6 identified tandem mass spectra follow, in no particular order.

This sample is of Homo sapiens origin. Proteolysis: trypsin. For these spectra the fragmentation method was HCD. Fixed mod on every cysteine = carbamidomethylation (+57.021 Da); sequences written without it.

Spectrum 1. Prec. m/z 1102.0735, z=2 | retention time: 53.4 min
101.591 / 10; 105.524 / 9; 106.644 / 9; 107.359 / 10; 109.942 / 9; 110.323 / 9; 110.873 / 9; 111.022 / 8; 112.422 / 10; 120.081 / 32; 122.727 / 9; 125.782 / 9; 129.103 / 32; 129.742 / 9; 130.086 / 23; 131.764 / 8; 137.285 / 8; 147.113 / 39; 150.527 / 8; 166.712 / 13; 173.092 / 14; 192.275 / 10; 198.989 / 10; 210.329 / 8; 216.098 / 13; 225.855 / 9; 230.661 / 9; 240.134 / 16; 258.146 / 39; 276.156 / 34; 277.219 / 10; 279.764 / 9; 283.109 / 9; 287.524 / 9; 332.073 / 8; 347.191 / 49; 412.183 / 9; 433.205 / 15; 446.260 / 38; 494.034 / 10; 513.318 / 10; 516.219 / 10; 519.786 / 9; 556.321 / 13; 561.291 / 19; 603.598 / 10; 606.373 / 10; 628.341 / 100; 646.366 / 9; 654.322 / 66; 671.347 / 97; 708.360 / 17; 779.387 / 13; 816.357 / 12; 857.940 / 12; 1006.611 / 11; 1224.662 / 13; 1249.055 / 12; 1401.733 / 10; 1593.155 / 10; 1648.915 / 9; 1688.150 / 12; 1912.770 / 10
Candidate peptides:
  [Carbamyl]-LRKDDPLTNLNTAFDVAEK: almost certain, 99%
Measured neutral mass: 2202.132 Da; Stretches of unproven order: L1-D4, P6-T12
What each peak is:
101.591 / 10 [none]; 105.524 / 9 [none]; 106.644 / 9 [none]; 107.359 / 10 [none]; 109.942 / 9 [none]; 110.323 / 9 [none]; 110.873 / 9 [none]; 111.022 / 8 [none]; 112.422 / 10 [none]; 120.081 / 32 [immonium F]; 122.727 / 9 [none]; 125.782 / 9 [none]; 129.103 / 32 [a1]; 129.742 / 9 [none]; 130.086 / 23 [y1-17]; 131.764 / 8 [none]; 137.285 / 8 [none]; 147.113 / 39 [y1]; 150.527 / 8 [none]; 166.712 / 13 [none]; 173.092 / 14 [internal TA]; 192.275 / 10 [none]; 198.989 / 10 [none]; 210.329 / 8 [none]; 216.098 / 13 [internal TN]; 225.855 / 9 [none]; 230.661 / 9 [none]; 240.134 / 16 [none]; 258.146 / 39 [y2-18]; 276.156 / 34 [y2]; 277.219 / 10 [none]; 279.764 / 9 [none]; 283.109 / 9 [none]; 287.524 / 9 [none]; 332.073 / 8 [none]; 347.191 / 49 [y3]; 412.183 / 9 [none]; 433.205 / 15 [internal AFDV]; 446.260 / 38 [y4]; 494.034 / 10 [none]; 513.318 / 10 [none]; 516.219 / 10 [none]; 519.786 / 9 [none]; 556.321 / 13 [b4]; 561.291 / 19 [y5]; 603.598 / 10 [none]; 606.373 / 10 [none]; 628.341 / 100 [none]; 646.366 / 9 [none]; 654.322 / 66 [b5-17]; 671.347 / 97 [b5]; 708.360 / 17 [y6]; 779.387 / 13 [y7]; 816.357 / 12 [none]; 857.940 / 12 [none]; 1006.611 / 11 [none]; 1224.662 / 13 [none]; 1249.055 / 12 [none]; 1401.733 / 10 [none]; 1593.155 / 10 [none]; 1648.915 / 9 [none]; 1688.150 / 12 [none]; 1912.770 / 10 [none]

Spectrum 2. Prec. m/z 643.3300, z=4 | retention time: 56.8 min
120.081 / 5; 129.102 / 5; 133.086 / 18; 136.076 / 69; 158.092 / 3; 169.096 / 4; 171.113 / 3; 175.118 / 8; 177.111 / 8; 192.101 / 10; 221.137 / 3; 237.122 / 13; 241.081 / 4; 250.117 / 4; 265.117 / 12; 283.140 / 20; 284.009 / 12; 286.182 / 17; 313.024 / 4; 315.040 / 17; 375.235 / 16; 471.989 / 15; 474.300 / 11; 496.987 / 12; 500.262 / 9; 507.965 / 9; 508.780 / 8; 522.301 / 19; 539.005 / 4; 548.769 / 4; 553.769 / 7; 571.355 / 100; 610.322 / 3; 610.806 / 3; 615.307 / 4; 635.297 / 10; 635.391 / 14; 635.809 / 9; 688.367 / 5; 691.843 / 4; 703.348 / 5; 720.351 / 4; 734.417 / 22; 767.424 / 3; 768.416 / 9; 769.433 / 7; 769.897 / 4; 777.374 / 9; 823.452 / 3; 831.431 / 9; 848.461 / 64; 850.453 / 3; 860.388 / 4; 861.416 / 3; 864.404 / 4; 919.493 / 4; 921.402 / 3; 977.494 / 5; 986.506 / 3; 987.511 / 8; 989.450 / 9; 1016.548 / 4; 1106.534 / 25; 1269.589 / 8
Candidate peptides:
  YTADGKEVLEYLGNPANYPVSIR at M+1: highly likely, 90%
Measured neutral mass: 2569.291 Da (M+1 peak); Stretches of unproven order: Y1-T2, A3-V8, S21-I22
What each peak is:
120.081 / 5 [none]; 129.102 / 5 [none]; 133.086 / 18 [none]; 136.076 / 69 [immonium Y]; 158.092 / 3 [y1-17]; 169.096 / 4 [internal PA]; 171.113 / 3 [internal LG]; 175.118 / 8 [y1]; 177.111 / 8 [none]; 192.101 / 10 [none]; 221.137 / 3 [none]; 237.122 / 13 [a2]; 241.081 / 4 [none]; 250.117 / 4 [none]; 265.117 / 12 [b2]; 283.140 / 20 [internal NPA]; 284.009 / 12 [none]; 286.182 / 17 [y5^2]; 313.024 / 4 [none]; 315.040 / 17 [none]; 375.235 / 16 [y3]; 471.989 / 15 [none]; 474.300 / 11 [y4]; 496.987 / 12 [none]; 500.262 / 9 [y9-17^2]; 507.965 / 9 [none]; 508.780 / 8 [y9^2]; 522.301 / 19 [none]; 539.005 / 4 [none]; 548.769 / 4 [none]; 553.769 / 7 [b10^2]; 571.355 / 100 [y5]; 610.322 / 3 [none]; 610.806 / 3 [none]; 615.307 / 4 [none]; 635.297 / 10 [b11^2]; 635.391 / 14 [none]; 635.809 / 9 [none]; 688.367 / 5 [none]; 691.843 / 4 [b12^2]; 703.348 / 5 [none]; 720.351 / 4 [b13^2]; 734.417 / 22 [y6]; 767.424 / 3 [none]; 768.416 / 9 [none]; 769.433 / 7 [none]; 769.897 / 4 [none]; 777.374 / 9 [b14^2]; 823.452 / 3 [none]; 831.431 / 9 [y7-17]; 848.461 / 64 [y7]; 850.453 / 3 [none]; 860.388 / 4 [none]; 861.416 / 3 [b16^2]; 864.404 / 4 [b8]; 919.493 / 4 [y8]; 921.402 / 3 [none]; 977.494 / 5 [b9]; 986.506 / 3 [none]; 987.511 / 8 [none]; 989.450 / 9 [none]; 1016.548 / 4 [y9]; 1106.534 / 25 [b10]; 1269.589 / 8 [b11]

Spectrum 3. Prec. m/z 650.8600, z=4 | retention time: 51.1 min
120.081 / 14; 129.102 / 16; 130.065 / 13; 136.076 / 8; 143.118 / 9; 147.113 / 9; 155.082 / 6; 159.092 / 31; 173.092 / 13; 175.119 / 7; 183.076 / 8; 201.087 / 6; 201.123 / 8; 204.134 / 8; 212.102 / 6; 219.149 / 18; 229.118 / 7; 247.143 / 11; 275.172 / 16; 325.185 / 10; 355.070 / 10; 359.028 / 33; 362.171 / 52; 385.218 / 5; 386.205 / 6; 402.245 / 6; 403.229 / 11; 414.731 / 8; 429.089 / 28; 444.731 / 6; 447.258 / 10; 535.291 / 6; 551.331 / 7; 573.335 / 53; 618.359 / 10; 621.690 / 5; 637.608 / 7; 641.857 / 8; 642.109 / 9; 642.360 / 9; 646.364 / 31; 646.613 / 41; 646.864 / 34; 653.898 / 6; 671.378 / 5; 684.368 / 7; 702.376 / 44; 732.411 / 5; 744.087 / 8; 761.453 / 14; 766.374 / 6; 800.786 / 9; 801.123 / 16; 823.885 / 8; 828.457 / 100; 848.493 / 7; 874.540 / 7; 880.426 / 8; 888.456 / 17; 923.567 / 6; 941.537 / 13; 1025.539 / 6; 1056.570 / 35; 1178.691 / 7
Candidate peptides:
  EAGISKDRILIKLSSTWEGIQAGK: highly likely, 90%
Measured neutral mass: 2599.411 Da; Stretches of unproven order: E1-A2, G3-I4, S5-T16, G19-I20
What each peak is:
120.081 / 14 [none]; 129.102 / 16 [y1-18]; 130.065 / 13 [none]; 136.076 / 8 [none]; 143.118 / 9 [none]; 147.113 / 9 [y1]; 155.082 / 6 [none]; 159.092 / 31 [immonium W]; 173.092 / 13 [a2]; 175.119 / 7 [none]; 183.076 / 8 [b2-18]; 201.087 / 6 [b2]; 201.123 / 8 [none]; 204.134 / 8 [y2]; 212.102 / 6 [none]; 219.149 / 18 [none]; 229.118 / 7 [none]; 247.143 / 11 [none]; 275.172 / 16 [y3]; 325.185 / 10 [none]; 355.070 / 10 [none]; 359.028 / 33 [none]; 362.171 / 52 [none]; 385.218 / 5 [y4-18]; 386.205 / 6 [y4-17]; 402.245 / 6 [none]; 403.229 / 11 [y4]; 414.731 / 8 [none]; 429.089 / 28 [none]; 444.731 / 6 [y8^2]; 447.258 / 10 [none]; 535.291 / 6 [none]; 551.331 / 7 [none]; 573.335 / 53 [y6]; 618.359 / 10 [none]; 621.690 / 5 [none]; 637.608 / 7 [none]; 641.857 / 8 [none]; 642.109 / 9 [none]; 642.360 / 9 [none]; 646.364 / 31 [precursor-18^4]; 646.613 / 41 [precursor-17^4]; 646.864 / 34 [precursor-17^4+i]; 653.898 / 6 [b12-18^2]; 671.378 / 5 [none]; 684.368 / 7 [y7-18]; 702.376 / 44 [y7]; 732.411 / 5 [none]; 744.087 / 8 [y20^3]; 761.453 / 14 [none]; 766.374 / 6 [none]; 800.786 / 9 [y22^3]; 801.123 / 16 [y22^3+i]; 823.885 / 8 [none]; 828.457 / 100 [none]; 848.493 / 7 [b16-17^2]; 874.540 / 7 [none]; 880.426 / 8 [none]; 888.456 / 17 [y8]; 923.567 / 6 [none]; 941.537 / 13 [none]; 1025.539 / 6 [none]; 1056.570 / 35 [none]; 1178.691 / 7 [b11-18]

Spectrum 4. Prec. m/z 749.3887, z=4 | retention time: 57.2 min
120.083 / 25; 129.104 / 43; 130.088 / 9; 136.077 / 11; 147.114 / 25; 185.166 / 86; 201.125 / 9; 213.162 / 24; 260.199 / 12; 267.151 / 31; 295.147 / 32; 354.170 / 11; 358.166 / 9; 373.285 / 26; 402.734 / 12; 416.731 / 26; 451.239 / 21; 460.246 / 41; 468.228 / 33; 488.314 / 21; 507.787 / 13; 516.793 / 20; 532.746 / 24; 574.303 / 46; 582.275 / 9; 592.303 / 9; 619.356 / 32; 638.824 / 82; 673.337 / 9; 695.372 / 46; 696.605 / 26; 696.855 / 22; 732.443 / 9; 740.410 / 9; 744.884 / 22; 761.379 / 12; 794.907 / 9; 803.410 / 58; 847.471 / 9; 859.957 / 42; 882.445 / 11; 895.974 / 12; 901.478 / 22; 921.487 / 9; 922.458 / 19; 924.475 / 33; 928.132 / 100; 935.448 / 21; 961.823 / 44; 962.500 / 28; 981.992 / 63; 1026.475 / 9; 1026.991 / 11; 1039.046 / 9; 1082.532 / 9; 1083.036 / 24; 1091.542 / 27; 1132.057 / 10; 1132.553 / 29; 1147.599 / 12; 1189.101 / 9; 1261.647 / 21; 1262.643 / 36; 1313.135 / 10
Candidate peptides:
  IVHRYYSLDELSEKGIEDDLMDLIK: almost certain, 99%
Measured neutral mass: 2993.526 Da; Stretches of unproven order: I1-V2, R4-Y6, S12-E13
What each peak is:
120.083 / 25 [none]; 129.104 / 43 [y1-18]; 130.088 / 9 [y1-17]; 136.077 / 11 [immonium Y]; 147.114 / 25 [y1]; 185.166 / 86 [a2]; 201.125 / 9 [internal SL]; 213.162 / 24 [b2]; 260.199 / 12 [y2]; 267.151 / 31 [none]; 295.147 / 32 [none]; 354.170 / 11 [none]; 358.166 / 9 [internal LDE]; 373.285 / 26 [y3]; 402.734 / 12 [none]; 416.731 / 26 [b6^2]; 451.239 / 21 [b7-18^2]; 460.246 / 41 [b7^2]; 468.228 / 33 [none]; 488.314 / 21 [y4]; 507.787 / 13 [b8-18^2]; 516.793 / 20 [b8^2]; 532.746 / 24 [none]; 574.303 / 46 [b9^2]; 582.275 / 9 [none]; 592.303 / 9 [none]; 619.356 / 32 [y5]; 638.824 / 82 [b10^2]; 673.337 / 9 [none]; 695.372 / 46 [b11^2]; 696.605 / 26 [none]; 696.855 / 22 [none]; 732.443 / 9 [y6]; 740.410 / 9 [none]; 744.884 / 22 [precursor-18^4]; 761.379 / 12 [none]; 794.907 / 9 [y14-17^2]; 803.410 / 58 [b13^2]; 847.471 / 9 [y7]; 859.957 / 42 [y15^2]; 882.445 / 11 [y22^3]; 895.974 / 12 [b15^2]; 901.478 / 22 [b7-18]; 921.487 / 9 [none]; 922.458 / 19 [none]; 924.475 / 33 [y16^2]; 928.132 / 100 [y23^3]; 935.448 / 21 [none]; 961.823 / 44 [none]; 962.500 / 28 [y8]; 981.992 / 63 [y17^2]; 1026.475 / 9 [none]; 1026.991 / 11 [none]; 1039.046 / 9 [none]; 1082.532 / 9 [none]; 1083.036 / 24 [none]; 1091.542 / 27 [y9]; 1132.057 / 10 [b19^2]; 1132.553 / 29 [none]; 1147.599 / 12 [b9]; 1189.101 / 9 [none]; 1261.647 / 21 [y11]; 1262.643 / 36 [none]; 1313.135 / 10 [none]

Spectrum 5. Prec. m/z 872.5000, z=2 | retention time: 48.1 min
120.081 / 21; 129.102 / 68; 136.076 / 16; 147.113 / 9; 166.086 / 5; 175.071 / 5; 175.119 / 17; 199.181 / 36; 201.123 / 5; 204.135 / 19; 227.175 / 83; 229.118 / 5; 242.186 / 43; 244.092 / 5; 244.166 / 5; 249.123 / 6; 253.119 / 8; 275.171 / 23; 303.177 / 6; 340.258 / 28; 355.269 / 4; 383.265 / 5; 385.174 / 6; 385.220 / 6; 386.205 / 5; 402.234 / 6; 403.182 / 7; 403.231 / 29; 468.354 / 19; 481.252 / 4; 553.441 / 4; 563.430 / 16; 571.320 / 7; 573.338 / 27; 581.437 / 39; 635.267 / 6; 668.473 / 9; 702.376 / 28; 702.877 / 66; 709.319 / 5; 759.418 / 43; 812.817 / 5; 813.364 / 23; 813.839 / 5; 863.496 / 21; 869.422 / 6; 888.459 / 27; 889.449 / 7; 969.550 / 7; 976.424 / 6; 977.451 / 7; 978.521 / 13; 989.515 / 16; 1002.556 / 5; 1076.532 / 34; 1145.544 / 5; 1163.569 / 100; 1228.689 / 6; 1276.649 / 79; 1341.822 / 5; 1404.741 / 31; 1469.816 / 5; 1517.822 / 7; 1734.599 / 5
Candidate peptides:
  ILIKLSSTWEGIQAGK: almost certain, 99%
Measured neutral mass: 1742.985 Da; Stretches of unproven order: none
What each peak is:
120.081 / 21 [none]; 129.102 / 68 [y1-18]; 136.076 / 16 [none]; 147.113 / 9 [y1]; 166.086 / 5 [none]; 175.071 / 5 [internal SS]; 175.119 / 17 [none]; 199.181 / 36 [a2]; 201.123 / 5 [internal LS]; 204.135 / 19 [y2]; 227.175 / 83 [b2]; 229.118 / 5 [none]; 242.186 / 43 [internal IK]; 244.092 / 5 [none]; 244.166 / 5 [none]; 249.123 / 6 [none]; 253.119 / 8 [none]; 275.171 / 23 [y3]; 303.177 / 6 [none]; 340.258 / 28 [b3]; 355.269 / 4 [internal LIK]; 383.265 / 5 [none]; 385.174 / 6 [none]; 385.220 / 6 [y4-18]; 386.205 / 5 [y4-17]; 402.234 / 6 [none]; 403.182 / 7 [none]; 403.231 / 29 [y4]; 468.354 / 19 [b4]; 481.252 / 4 [none]; 553.441 / 4 [a5]; 563.430 / 16 [b5-18]; 571.320 / 7 [none]; 573.338 / 27 [y6]; 581.437 / 39 [b5]; 635.267 / 6 [none]; 668.473 / 9 [b6]; 702.376 / 28 [y7]; 702.877 / 66 [y13^2]; 709.319 / 5 [none]; 759.418 / 43 [y14^2]; 812.817 / 5 [none]; 813.364 / 23 [none]; 813.839 / 5 [none]; 863.496 / 21 [precursor-18^2]; 869.422 / 6 [none]; 888.459 / 27 [y8]; 889.449 / 7 [none]; 969.550 / 7 [none]; 976.424 / 6 [none]; 977.451 / 7 [none]; 978.521 / 13 [none]; 989.515 / 16 [y9]; 1002.556 / 5 [none]; 1076.532 / 34 [y10]; 1145.544 / 5 [y11-18]; 1163.569 / 100 [y11]; 1228.689 / 6 [b11]; 1276.649 / 79 [y12]; 1341.822 / 5 [none]; 1404.741 / 31 [y13]; 1469.816 / 5 [b13]; 1517.822 / 7 [y14]; 1734.599 / 5 [none]

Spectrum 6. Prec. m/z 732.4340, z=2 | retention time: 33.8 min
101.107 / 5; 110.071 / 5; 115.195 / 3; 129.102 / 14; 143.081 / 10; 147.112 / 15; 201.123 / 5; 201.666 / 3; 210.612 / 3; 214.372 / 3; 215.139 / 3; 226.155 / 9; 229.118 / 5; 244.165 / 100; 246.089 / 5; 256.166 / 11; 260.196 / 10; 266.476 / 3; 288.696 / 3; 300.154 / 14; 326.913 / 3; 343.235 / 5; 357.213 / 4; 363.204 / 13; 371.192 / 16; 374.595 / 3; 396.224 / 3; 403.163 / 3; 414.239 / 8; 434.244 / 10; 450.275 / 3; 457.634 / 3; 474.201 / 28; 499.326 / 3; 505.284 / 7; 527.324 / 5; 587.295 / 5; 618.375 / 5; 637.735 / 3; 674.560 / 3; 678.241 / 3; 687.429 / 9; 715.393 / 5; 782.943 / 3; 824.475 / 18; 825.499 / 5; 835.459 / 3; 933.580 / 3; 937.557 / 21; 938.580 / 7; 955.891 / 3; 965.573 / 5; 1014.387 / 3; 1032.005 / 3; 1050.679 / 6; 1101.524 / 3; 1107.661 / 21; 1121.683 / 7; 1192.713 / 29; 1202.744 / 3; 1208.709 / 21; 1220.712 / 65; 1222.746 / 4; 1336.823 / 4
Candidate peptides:
  AALTGLLHRTSVPK: almost certain, 99%
Measured neutral mass: 1462.853 Da; Stretches of unproven order: H8-S11
What each peak is:
101.107 / 5 [immonium K]; 110.071 / 5 [immonium H]; 115.195 / 3 [none]; 129.102 / 14 [y1-18]; 143.081 / 10 [b2]; 147.112 / 15 [y1]; 201.123 / 5 [none]; 201.666 / 3 [none]; 210.612 / 3 [none]; 214.372 / 3 [none]; 215.139 / 3 [internal LT]; 226.155 / 9 [y2-18]; 229.118 / 5 [none]; 244.165 / 100 [y2]; 246.089 / 5 [none]; 256.166 / 11 [b3]; 260.196 / 10 [none]; 266.476 / 3 [none]; 288.696 / 3 [none]; 300.154 / 14 [none]; 326.913 / 3 [none]; 343.235 / 5 [y3]; 357.213 / 4 [b4]; 363.204 / 13 [none]; 371.192 / 16 [none]; 374.595 / 3 [none]; 396.224 / 3 [b5-18]; 403.163 / 3 [none]; 414.239 / 8 [b5]; 434.244 / 10 [none]; 450.275 / 3 [none]; 457.634 / 3 [none]; 474.201 / 28 [none]; 499.326 / 3 [a6]; 505.284 / 7 [none]; 527.324 / 5 [b6]; 587.295 / 5 [none]; 618.375 / 5 [none]; 637.735 / 3 [none]; 674.560 / 3 [none]; 678.241 / 3 [none]; 687.429 / 9 [none]; 715.393 / 5 [none]; 782.943 / 3 [none]; 824.475 / 18 [y7]; 825.499 / 5 [none]; 835.459 / 3 [none]; 933.580 / 3 [none]; 937.557 / 21 [y8]; 938.580 / 7 [none]; 955.891 / 3 [none]; 965.573 / 5 [none]; 1014.387 / 3 [none]; 1032.005 / 3 [none]; 1050.679 / 6 [none]; 1101.524 / 3 [none]; 1107.661 / 21 [y10]; 1121.683 / 7 [none]; 1192.713 / 29 [a12]; 1202.744 / 3 [none]; 1208.709 / 21 [y11]; 1220.712 / 65 [b12]; 1222.746 / 4 [none]; 1336.823 / 4 [none]